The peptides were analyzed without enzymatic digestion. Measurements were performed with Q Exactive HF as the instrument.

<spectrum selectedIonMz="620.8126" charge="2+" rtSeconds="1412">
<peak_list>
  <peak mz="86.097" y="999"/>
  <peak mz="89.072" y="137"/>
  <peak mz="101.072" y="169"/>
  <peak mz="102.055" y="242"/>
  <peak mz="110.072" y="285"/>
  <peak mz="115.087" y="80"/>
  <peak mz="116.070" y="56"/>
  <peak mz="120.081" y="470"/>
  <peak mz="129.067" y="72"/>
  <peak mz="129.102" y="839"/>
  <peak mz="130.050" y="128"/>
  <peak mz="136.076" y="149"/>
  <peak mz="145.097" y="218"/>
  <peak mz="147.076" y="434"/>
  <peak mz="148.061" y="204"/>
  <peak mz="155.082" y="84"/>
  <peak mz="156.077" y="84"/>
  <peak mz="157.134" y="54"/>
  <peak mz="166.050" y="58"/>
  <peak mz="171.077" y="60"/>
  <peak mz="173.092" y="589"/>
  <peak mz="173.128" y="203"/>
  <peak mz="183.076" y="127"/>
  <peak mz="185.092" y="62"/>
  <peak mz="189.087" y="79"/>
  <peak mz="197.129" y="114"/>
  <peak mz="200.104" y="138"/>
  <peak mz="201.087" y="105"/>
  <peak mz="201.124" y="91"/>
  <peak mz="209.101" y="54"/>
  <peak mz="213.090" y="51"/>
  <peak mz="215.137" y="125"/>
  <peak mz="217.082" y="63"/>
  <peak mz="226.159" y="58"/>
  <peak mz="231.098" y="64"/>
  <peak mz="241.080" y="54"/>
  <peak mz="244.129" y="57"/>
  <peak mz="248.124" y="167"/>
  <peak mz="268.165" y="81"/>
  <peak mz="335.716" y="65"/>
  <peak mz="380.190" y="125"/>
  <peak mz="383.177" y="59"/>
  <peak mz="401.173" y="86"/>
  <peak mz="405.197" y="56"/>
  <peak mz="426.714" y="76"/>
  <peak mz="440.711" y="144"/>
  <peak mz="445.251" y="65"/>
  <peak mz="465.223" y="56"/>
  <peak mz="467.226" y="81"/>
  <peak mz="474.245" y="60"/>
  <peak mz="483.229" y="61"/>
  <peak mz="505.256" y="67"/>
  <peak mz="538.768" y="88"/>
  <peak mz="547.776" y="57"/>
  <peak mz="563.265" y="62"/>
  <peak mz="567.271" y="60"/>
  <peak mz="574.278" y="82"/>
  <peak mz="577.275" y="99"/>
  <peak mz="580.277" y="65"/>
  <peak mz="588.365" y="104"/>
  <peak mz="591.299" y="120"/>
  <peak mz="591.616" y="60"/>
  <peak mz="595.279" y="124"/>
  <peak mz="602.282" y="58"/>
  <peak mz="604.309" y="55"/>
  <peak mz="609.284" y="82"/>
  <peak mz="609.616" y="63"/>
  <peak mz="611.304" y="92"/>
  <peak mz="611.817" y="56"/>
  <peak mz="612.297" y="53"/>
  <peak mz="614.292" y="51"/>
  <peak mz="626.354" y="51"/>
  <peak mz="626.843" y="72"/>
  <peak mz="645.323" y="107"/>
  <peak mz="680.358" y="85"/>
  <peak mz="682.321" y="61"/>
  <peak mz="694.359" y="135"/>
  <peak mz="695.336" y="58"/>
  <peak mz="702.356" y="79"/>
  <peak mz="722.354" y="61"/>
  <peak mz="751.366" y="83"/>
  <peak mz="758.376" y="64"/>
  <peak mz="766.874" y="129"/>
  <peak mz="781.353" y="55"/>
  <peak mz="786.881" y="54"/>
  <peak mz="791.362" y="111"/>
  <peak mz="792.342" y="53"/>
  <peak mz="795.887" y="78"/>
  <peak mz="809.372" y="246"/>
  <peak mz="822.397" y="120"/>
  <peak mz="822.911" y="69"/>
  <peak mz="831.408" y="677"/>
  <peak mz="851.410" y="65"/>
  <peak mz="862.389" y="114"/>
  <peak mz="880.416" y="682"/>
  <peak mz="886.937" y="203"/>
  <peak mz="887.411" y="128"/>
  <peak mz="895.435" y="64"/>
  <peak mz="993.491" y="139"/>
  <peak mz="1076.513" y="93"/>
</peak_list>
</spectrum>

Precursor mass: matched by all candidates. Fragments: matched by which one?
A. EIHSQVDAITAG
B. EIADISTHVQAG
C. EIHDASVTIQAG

Answer A: EIHSQVDAITAG. In terms of matched b and y ions, the counts are 12 for A, 2 for B and 3 for C.

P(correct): 0.99
Peak annotations: 86.10 is L/I immonium | 101.07 is Q immonium | 102.06 is a1 | 110.07 is H immonium | 129.07 is y2-H2O | 147.08 is y2 | 215.14 is a2 | 248.12 is y3 | 380.19 is b3 | 405.20 is b7^2+ | 440.71 is b8^2+ | 467.23 is b4 | 538.77 is b10-H2O^2+ | 547.78 is b10^2+ | 577.28 is b5-H2O | 595.28 is b5 | 611.82 is precursor-H2O^2+ | 612.30 is precursor-NH3^2+ | 694.36 is b6 | 791.36 is b7-H2O | 792.34 is b7-NH3 | 809.37 is b7 | 862.39 is b8-H2O | 880.42 is b8 | 993.49 is b9